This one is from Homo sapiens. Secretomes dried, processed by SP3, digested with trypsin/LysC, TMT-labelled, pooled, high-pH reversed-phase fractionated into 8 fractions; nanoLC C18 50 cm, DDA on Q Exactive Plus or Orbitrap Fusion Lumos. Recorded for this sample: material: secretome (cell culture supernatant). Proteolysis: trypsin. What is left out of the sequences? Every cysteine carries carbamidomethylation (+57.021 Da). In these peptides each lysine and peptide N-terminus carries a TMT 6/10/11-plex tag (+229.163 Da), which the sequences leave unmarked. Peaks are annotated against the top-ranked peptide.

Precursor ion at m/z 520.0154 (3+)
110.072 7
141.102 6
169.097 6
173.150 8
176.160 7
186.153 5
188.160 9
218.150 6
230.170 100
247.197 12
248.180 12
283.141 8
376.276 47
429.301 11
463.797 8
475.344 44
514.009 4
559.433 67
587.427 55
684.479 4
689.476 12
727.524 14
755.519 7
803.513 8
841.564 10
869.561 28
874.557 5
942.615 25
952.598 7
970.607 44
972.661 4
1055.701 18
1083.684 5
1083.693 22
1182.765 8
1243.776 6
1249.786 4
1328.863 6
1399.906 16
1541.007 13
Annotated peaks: 230.170 cleaved tag | 559.433 a1 | 587.427 b1 | 376.276 y1 | 970.607 b5 | 475.344 y2 | 869.561 b4 | 942.615 a5 | 1083.693 b6 | 1055.701 a6 | 727.524 a3 | 689.476 y4 | 841.564 a4 | 1182.765 b7 | 283.141 int PAN | 803.513 y5 | 755.519 b3 | 952.598 b5-H2O | 141.102 int PA-CO | 169.097 int PA | 874.557 y6 | 684.479 b2 | 514.009 parent-H2O+++
Proposed peptide: KPANTLVK
Conf.: very high
PTMs: only the fixed ones
Chemical formula: C63[13C]12H131N14[15N]3O17
Calculated mass: 1557.0222 Da
Backbone bonds with an ion: 7 of 7
Observed mass: 1557.024 Da